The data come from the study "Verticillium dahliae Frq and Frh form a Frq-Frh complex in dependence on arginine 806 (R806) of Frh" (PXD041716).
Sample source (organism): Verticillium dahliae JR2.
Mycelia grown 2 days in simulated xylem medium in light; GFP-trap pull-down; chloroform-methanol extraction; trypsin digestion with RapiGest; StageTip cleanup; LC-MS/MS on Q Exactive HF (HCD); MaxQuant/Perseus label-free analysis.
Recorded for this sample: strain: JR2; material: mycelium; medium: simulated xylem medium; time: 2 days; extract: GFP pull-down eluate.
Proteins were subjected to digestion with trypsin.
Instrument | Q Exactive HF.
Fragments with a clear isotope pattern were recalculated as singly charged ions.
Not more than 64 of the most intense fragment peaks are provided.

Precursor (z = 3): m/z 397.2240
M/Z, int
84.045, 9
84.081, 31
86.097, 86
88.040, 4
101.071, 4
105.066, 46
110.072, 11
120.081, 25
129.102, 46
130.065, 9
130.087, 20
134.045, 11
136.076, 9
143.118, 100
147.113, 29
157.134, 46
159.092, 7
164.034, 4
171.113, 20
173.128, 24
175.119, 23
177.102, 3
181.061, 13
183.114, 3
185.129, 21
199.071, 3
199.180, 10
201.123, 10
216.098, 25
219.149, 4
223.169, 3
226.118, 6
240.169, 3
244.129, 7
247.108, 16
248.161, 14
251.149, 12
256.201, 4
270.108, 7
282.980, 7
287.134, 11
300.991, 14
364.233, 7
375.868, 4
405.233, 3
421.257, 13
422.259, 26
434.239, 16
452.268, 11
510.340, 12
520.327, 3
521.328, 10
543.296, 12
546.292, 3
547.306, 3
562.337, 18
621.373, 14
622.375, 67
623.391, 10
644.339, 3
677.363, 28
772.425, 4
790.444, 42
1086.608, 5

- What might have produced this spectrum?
  SQALLDKWTK (99%)

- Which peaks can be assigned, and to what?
  86.097: imm. L/I, 129.102: y1-H2O, 790.444: y6, 84.081: imm. K-NH3, 147.113: y1, 677.363: y5, 216.098: b2, 130.087: y1-NH3, 562.337: y4, 434.239: y3, 248.161: y2, 543.296: y9-NH3²⁺, 452.268: y7²⁺, 287.134: b3, 84.045: imm. Q-NH3, 159.092: imm. W, 270.108: b3-NH3, 88.040: imm. D, 101.071: imm. Q, 199.071: b2-NH3

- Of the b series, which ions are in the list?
  b2 and b3.

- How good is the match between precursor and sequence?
  Error in ppm: -0.1 (calculated m/z 397.2240).

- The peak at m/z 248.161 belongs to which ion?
  Peak at m/z 248.161, assigned y2: the last 2 residues (TK), charge 1+.